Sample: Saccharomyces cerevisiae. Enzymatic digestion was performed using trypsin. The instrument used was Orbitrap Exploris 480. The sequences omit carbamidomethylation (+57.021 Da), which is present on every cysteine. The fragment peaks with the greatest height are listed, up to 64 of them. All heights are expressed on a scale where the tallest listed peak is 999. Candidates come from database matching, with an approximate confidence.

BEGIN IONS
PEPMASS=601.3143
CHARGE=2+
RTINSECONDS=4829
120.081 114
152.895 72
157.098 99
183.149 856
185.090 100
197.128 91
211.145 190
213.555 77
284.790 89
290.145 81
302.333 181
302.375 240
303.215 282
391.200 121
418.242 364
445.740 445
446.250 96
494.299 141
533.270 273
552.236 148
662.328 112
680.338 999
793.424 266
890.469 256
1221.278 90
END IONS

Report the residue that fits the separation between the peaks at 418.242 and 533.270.
That is a gap of 115.028, so it matches aspartate (D) (residue mass 115.027).

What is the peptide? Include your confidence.
[Gln->pyro-Glu]-QLSPIFDDRK
How sure: near certain, 99%

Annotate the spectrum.
680.338 y5, 183.149 int(PI-CO), 445.740 y7++, 418.242 y3, 303.215 y2, 533.270 y4, 793.424 y6, 890.469 y7, 211.145 int(PI), 391.200 b4-H2O, 120.081 imm. F, 662.328 y5-H2O, 185.090 int(SP), 157.098 int(SP-CO), 197.128 a2